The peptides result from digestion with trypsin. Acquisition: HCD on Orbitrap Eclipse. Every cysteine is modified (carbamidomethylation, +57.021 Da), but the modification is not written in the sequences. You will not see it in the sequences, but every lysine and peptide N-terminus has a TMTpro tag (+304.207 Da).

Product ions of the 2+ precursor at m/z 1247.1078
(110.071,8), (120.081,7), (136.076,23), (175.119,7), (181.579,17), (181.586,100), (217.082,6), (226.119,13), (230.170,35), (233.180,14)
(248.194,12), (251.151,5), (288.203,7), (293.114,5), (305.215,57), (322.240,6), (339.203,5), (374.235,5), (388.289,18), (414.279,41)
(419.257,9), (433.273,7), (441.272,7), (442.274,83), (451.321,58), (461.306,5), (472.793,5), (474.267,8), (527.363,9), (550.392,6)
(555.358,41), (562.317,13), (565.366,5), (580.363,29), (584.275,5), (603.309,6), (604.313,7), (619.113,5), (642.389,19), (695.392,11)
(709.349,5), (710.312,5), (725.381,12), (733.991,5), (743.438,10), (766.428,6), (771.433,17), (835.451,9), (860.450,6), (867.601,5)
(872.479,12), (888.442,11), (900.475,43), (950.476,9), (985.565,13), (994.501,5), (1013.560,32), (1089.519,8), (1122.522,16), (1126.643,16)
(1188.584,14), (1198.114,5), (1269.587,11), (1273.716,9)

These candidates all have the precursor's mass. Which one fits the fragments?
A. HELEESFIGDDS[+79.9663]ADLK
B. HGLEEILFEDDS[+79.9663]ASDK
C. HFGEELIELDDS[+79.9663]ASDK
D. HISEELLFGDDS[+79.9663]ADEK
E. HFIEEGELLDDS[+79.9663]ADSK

Which one? D, HISEELLFGDDS[+79.9663]ADEK. Tally of matched b and y ions: 2 for A, 2 for B, 2 for C, 12 for D and 2 for E.

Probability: 0.99
Ions assigned: 442.274: b1, 451.321: y1, 305.215: whole tag, 900.475: b5, 414.279: a1, 555.358: b2, 1013.560: b6, 580.363: y2, 642.389: b3, 771.433: b4, 1122.522: y8-98, 1126.643: b7, 985.565: a6, 872.479: a5, 695.392: y3, 1269.587: y9-98, 743.438: a4, 527.363: a2, 950.476: y6-98, 1273.716: b8, 835.451: y5-98, 110.071: H immonium, 120.081: F immonium, 766.428: y4, 217.082: internal SE, 1198.114: parent-98^2+